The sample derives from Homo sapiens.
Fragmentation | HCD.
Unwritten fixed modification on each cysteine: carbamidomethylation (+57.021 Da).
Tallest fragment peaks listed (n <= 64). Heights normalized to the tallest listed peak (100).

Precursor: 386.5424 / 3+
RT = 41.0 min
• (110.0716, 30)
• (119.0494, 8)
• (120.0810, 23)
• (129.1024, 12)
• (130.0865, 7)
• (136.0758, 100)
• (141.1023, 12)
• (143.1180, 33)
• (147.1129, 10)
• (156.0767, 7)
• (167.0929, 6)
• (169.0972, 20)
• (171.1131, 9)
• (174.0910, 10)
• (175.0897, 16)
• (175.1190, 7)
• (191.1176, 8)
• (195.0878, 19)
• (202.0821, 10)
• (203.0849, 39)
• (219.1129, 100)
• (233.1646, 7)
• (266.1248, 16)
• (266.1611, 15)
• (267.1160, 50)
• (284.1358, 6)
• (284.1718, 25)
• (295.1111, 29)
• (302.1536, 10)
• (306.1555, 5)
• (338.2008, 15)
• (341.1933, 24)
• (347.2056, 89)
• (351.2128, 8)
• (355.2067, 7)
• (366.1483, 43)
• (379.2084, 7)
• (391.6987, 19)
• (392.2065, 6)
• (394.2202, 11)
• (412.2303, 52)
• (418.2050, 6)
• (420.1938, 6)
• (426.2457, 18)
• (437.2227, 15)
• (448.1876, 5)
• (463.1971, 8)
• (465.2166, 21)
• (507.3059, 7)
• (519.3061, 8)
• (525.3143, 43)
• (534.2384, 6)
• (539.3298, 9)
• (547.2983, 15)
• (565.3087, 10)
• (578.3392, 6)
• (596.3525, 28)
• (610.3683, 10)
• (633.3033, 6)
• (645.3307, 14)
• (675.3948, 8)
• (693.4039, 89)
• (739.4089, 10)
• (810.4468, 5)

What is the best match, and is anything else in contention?
1. YMAVPALAGHK (99%)

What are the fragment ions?
136.0758 imm(Y), 693.4039 y7, 347.2056 y7^2, 412.2303 y4, 267.1160 a2, 525.3143 y5, 366.1483 b3, 203.0849 internal-MA, 143.1180 internal-AV-CO, 110.0716 imm(H), 295.1111 b2, 596.3525 y6, 284.1718 y2, 341.1933 y3, 465.2166 b4, 169.0972 internal-PA, 195.0878 internal-GH, 266.1248 internal-AGH, 175.0897 internal-MA-CO, 437.2227 a4, 266.1611 y2-H2O, 547.2983 internal-PALAGH, 129.1024 y1-H2O, 141.1023 internal-PA-CO, 394.2202 y4-H2O, 302.1536 internal-MAV, 147.1129 y1, 171.1131 internal-AV, 130.0865 y1-NH3, 379.2084 internal-LAGH, 633.3033 b6, 167.0929 internal-GH-CO

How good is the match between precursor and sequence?
With a calculated m/z of 386.5427, the error comes to -0.8 ppm.

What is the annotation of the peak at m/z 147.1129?
m/z 147.1129 is assigned as y1, that is, the last residue (K), charge 1+.

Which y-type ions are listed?
y1, y2, y3, y4, y5, y6 and y7.